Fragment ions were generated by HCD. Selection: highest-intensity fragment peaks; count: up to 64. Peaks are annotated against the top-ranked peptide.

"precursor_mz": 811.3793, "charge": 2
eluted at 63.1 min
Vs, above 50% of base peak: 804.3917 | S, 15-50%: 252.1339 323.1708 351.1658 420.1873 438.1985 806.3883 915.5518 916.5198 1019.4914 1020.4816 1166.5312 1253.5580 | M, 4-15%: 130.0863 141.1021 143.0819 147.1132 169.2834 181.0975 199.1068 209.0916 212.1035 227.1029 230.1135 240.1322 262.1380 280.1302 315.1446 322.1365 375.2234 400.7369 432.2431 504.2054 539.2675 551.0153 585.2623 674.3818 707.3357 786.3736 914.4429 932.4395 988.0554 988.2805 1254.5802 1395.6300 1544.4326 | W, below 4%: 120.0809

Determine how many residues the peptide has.
It has 16 residues.

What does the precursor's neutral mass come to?
Using (m/z − 1.00728) × 2, the mass is 1620.744 Da.

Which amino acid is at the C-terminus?
Lysine (K).

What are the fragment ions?
147.1132 y1 +K
262.1380 y2 +D
375.2234 y3 +L
432.2431 y4 +G
707.3357 y7 +GSM
804.3917 y8 +P
932.4395 y9 +Q
1019.4914 y10 +S
1166.5312 y11 +F
1253.5580 y12 +S
1395.6300 y14 +AA
227.1029 b2 +EP
130.0863 y1-NH3
786.3736 y8-H2O
914.4429 y9-H2O
209.0916 b2-H2O
280.1302 b3-H2O
351.1658 b4-H2O
438.1985 b5-H2O
585.2623 b6-H2O
199.1068 a2
143.0819 internal-AA
212.1035 internal-AAS-H2O
230.1135 internal-AAS
240.1322 internal-PAA
322.1365 internal-SFS
120.0809 imm(F)

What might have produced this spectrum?
EPAASFSQPGSMGLDK, almost certain

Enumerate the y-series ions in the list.
y1, y2, y3, y4, y7, y8, y9, y10, y11, y12 and y14.

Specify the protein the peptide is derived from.
Multiple coagulation factor deficiency protein 2 (MCFD2, Q8NI22), residues 28 to 43.

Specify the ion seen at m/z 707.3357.
The peak at m/z 707.3357 is assigned to y7, which represents the last 7 residues (GSMGLDK), charge 1+.